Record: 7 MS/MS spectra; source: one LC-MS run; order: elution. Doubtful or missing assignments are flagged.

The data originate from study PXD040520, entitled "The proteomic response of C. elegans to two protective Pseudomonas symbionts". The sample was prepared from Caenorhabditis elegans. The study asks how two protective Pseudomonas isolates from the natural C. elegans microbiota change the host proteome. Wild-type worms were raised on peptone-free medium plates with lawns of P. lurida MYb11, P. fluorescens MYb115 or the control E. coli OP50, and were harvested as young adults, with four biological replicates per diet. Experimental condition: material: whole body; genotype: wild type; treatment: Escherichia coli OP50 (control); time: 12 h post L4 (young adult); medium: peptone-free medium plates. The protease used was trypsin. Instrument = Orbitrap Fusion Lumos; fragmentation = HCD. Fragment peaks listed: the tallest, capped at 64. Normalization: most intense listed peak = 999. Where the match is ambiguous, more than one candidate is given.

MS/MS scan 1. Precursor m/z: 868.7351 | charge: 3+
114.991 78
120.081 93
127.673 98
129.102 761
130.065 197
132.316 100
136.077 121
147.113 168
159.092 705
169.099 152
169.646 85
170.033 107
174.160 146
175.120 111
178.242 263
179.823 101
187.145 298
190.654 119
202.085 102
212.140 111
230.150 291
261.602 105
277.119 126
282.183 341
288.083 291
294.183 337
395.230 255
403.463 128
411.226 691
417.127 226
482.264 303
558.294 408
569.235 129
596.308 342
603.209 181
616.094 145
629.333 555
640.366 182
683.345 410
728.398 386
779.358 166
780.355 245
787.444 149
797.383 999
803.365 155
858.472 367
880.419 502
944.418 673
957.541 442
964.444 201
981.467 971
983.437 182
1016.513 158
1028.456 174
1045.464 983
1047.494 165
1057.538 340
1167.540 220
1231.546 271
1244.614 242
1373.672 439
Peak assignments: 147.11 (y(1)), 294.18 (y(2)), 395.23 (y(3)), 482.26 (y(4)), 596.31 (y(5)), 683.35 (y(6)), 797.38 (y(7)), 944.42 (y(8)), 1045.46 (y(9)), 1231.55 (y(10)), 230.15 (b(2)), 640.37 (b(6)), 787.44 (b(7)), 858.47 (b(8)), 957.54 (b(9)), 1244.61 (b(12)), 1373.67 (b(13)), 129.10 (y(1)-H2O), 779.36 (y(7)-H2O), 780.36 (y(7)-NH3), 880.42 (y(8)-CH4SO), 981.47 (y(9)-CH4SO), 1167.54 (y(10)-CH4SO), 212.14 (b(2)-H2O), 169.10 (internal PA), 277.12 (internal EF), 282.18 (internal PAL), 288.08 (internal N(+0.98)GD), 411.23 (internal PALE), 417.13 (internal N(+0.98)GDE), 558.29 (internal PALEF), 629.33 (internal PALEFA), 120.08 (imm. F), 159.09 (imm. W)
Top hit: TKPALEFAVN(+0.98)GDEWTM(+15.99)NSNSTFK [fairly high]
Chemical formula: C114H170N28O40S

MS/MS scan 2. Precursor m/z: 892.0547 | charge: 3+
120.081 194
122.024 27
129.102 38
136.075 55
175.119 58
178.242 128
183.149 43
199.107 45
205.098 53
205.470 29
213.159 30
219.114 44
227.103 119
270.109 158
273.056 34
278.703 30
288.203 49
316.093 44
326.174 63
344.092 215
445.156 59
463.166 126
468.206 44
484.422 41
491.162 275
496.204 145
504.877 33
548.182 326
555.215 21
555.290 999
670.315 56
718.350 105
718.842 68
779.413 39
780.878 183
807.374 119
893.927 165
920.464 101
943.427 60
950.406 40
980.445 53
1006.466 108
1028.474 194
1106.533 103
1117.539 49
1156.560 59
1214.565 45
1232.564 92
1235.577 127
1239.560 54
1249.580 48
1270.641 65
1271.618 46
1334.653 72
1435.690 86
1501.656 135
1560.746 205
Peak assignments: 175.12 (y(1)), 555.29 (y(5)), 670.32 (y(6)), 807.37 (y(7)), 920.46 (y(8)), 1106.53 (y(9)), 1235.58 (y(10)), 1334.65 (y(11)), 1560.75 (y(13)), 780.88 (y(13)++), 893.93 (y(15)++), 1028.47 (y(18)++), 273.06 (b(2)), 344.09 (b(3)), 491.16 (b(4)), 548.18 (b(5)), 316.09 (a(3)), 463.17 (a(4)), 199.11 (internal PE-CO), 205.10 (internal FG), 219.11 (internal AF), 227.10 (internal PE), 270.11 (internal PGD), 326.17 (internal PEV), 496.20 (internal PGDPE), 120.08 (imm. F)
Top hit: C(+39.99)EAFGAPGDPEPEVEWLHDPGPER [medium]

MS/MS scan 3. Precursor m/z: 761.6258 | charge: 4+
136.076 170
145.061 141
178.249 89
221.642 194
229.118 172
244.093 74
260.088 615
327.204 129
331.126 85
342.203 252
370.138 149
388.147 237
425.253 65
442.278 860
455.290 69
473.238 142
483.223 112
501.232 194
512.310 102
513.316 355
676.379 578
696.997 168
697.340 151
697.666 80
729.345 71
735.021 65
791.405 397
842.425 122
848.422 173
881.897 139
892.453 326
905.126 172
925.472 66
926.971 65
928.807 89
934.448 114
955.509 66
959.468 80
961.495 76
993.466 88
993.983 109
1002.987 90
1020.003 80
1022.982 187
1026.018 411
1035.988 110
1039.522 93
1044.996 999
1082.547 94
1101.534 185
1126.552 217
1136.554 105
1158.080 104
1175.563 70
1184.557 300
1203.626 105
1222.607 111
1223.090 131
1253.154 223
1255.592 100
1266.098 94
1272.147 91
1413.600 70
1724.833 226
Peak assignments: no assignments
Top hit: none found

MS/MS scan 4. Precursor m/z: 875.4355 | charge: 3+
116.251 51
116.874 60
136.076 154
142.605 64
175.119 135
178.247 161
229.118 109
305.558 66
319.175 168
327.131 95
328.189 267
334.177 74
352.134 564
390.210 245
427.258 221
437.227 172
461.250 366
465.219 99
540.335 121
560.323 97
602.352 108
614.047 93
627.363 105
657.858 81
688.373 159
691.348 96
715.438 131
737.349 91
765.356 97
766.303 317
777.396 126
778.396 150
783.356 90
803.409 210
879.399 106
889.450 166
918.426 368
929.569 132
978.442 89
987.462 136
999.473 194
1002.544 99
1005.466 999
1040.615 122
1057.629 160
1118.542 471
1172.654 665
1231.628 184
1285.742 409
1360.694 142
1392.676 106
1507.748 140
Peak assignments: 175.12 (y(1)), 319.18 (y(3)), 390.21 (y(4)), 461.25 (y(5)), 560.32 (y(6)), 688.37 (y(7)), 803.41 (y(8)), 918.43 (y(9)), 1005.47 (y(10)), 1118.54 (y(11)), 1231.63 (y(12)), 1360.69 (y(13)), 1507.75 (y(14)), 229.12 (b(2)), 328.19 (b(3)), 427.26 (b(4)), 540.34 (b(5)), 627.36 (b(6)), 1392.68 (b(13)), 987.46 (y(10)-H2O), 327.13 (internal PGN(+0.98)G), 136.08 (imm. Y)
Top hit: LDVVLSPGN(+0.98)GYFEIISDDQVAASGR selected as M+1 [fairly high]
Chemical formula: C115H179N29O41

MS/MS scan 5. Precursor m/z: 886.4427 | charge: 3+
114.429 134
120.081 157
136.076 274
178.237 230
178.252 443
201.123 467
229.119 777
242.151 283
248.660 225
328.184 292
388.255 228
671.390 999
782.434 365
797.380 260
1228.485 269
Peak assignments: 388.26 (y(3)), 671.39 (y(5)), 229.12 (b(2)), 328.18 (b(3)), 782.43 (y(6)-NH3), 201.12 (a(2)), 242.15 (internal IQ), 120.08 (imm. F), 136.08 (imm. Y)
Top hit: DLVPDM(+15.99)NLFYAQYASIQPWIQK selected as M+1 [low]

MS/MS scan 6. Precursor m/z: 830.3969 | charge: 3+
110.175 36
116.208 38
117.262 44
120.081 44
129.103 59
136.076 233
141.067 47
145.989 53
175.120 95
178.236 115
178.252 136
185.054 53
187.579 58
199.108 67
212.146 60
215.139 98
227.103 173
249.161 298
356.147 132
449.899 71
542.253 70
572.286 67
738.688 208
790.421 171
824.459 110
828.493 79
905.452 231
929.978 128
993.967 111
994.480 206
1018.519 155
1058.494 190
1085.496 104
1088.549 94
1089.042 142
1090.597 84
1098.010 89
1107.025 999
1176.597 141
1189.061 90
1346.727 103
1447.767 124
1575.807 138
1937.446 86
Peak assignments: 175.12 (y(1)), 790.42 (y(7)), 905.45 (y(8)), 1018.52 (y(9)), 1176.60 (y(11)), 1346.73 (y(13)), 1447.77 (y(14)), 1575.81 (y(15)), 993.97 (y(18)++), 1058.49 (y(19)++), 1107.03 (y(20)++), 1098.01 (y(20)-H2O++), 249.16 (a(2)), 199.11 (internal PE-CO), 227.10 (internal PE), 136.08 (imm. Y)
Top hit: IYPEEMIQTGISAIDVMNSIAR plus a calcium ion in place of two protons (+37.947 Da), site not determined [fairly high]

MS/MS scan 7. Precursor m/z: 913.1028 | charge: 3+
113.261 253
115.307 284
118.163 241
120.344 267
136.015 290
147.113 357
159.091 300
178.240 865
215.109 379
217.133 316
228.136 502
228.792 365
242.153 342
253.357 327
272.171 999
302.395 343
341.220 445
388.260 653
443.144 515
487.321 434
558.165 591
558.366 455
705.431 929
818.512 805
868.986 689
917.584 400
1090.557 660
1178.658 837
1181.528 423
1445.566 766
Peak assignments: 147.11 (y(1)), 388.26 (y(3)), 487.32 (y(4)), 558.37 (y(5)), 705.43 (y(6)), 818.51 (y(7)), 917.58 (y(8)), 1178.66 (y(10)), 228.14 (b(2)), 341.22 (b(3)), 1445.57 (b(13)), 242.15 (internal QL), 443.14 (internal DPDD), 558.17 (internal PDDDD)
Top hit: VQLTDSDPDDDDELC(+57.02)TVIFAVLQK selected as M+1 [fairly high]
Chemical formula: C117H186N28O45S